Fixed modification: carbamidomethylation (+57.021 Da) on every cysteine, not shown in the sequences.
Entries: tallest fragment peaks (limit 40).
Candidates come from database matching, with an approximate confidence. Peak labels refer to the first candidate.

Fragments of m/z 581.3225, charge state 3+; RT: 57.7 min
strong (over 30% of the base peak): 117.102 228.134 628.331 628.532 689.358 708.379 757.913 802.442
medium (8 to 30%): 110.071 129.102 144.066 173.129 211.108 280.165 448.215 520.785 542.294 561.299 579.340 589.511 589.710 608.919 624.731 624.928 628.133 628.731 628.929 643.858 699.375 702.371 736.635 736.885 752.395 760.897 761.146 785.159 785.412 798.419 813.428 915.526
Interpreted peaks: 211.108 b(2)-NH3, 228.134 b(2), 448.215 y(4), 561.299 y(5), 579.340 y(10)++, 643.858 y(11)++, 689.358 y(6), 699.375 y(12)-H2O++, 708.379 y(12)++, 757.913 y(13)++, 785.412 y(7)-NH3, 802.442 y(7), 813.428 y(14)-NH3++, 915.526 y(8)
Suggested sequence: VQVEENKILQISGER - 99%
PTMs: none; Matched intensity: 47%; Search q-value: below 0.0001; Neutral mass: 1740.946 Da

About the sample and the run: The sample: material: tempeh; extract: SDS lysate, S-Trap tryptic peptides. Proteins were proteolysed with trypsin. Recorded with HCD fragmentation (instrument: Orbitrap Exploris 480).